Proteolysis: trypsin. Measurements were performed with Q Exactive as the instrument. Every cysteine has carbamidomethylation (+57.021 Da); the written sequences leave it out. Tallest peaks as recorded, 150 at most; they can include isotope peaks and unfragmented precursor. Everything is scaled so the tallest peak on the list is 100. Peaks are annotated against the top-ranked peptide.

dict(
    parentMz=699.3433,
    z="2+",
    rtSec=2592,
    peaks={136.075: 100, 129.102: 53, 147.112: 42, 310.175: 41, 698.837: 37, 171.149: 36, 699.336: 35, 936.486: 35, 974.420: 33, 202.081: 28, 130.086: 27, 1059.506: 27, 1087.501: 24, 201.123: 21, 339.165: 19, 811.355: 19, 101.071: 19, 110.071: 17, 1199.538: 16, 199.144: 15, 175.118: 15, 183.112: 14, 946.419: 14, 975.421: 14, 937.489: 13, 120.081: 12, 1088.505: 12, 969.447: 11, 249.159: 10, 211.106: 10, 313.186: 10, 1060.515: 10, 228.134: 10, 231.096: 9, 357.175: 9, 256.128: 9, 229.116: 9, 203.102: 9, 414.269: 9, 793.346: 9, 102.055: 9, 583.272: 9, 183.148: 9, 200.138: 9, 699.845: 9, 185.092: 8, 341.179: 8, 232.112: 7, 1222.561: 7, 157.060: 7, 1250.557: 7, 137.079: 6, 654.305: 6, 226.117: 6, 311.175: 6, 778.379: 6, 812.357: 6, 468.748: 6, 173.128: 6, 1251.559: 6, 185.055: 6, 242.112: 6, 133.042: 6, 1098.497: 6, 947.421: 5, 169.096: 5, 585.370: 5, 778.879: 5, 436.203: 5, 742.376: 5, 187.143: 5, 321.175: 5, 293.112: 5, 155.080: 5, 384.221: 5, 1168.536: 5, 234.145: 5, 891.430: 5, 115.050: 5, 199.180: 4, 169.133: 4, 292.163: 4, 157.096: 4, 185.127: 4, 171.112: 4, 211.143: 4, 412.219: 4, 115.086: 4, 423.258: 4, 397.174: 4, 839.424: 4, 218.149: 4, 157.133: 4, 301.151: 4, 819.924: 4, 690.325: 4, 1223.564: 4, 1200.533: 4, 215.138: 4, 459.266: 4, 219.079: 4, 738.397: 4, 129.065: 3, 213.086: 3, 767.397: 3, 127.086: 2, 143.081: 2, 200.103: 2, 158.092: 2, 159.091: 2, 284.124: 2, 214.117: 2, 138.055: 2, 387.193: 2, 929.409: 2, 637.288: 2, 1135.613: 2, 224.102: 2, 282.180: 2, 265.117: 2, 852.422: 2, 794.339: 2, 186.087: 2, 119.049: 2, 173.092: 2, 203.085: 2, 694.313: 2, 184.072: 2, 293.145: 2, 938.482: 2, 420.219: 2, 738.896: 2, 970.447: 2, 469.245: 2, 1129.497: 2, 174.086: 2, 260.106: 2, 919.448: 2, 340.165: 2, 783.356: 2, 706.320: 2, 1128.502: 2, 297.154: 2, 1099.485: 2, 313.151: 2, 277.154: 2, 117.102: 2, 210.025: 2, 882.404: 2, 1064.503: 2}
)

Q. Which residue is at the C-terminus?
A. Lysine, i.e. K.

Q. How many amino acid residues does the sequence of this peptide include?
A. Residue count: 13.

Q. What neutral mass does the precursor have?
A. The m/z less the proton mass (1.00728), all multiplied by 2, is 1396.672 Da.

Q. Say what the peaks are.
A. 147.112 is y1+ +K, 234.145 is y2+ +S, 321.175 is y3+ +S, 436.203 is y4+ +D, 583.272 is y5+ +F, 654.305 is y6+ +A, 767.397 is y7+ +L, 969.447 is y9+ +SD, 1098.497 is y10+ +E, 1199.538 is y11+ +T, 199.144 is b2+ +VV, 129.102 is y1-H2O+, 130.086 is y1-NH3+, 637.288 is y6-NH3+, 282.180 is b3-H2O+, 1059.506 is b10-H2O+, 171.149 is a2+, 102.055 is immonium E, 120.081 is immonium F, 970.447 is y9+ iso1, 1060.515 is b10-H2O+ iso1, 1200.533 is y11+ iso1

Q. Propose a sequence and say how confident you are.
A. VVTESDLAFDSSK (confidence 99%)

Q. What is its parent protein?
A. Uncharacterized protein (PANT1444_LOCUS21898, A0A7S0I6E4), residues 297 to 309.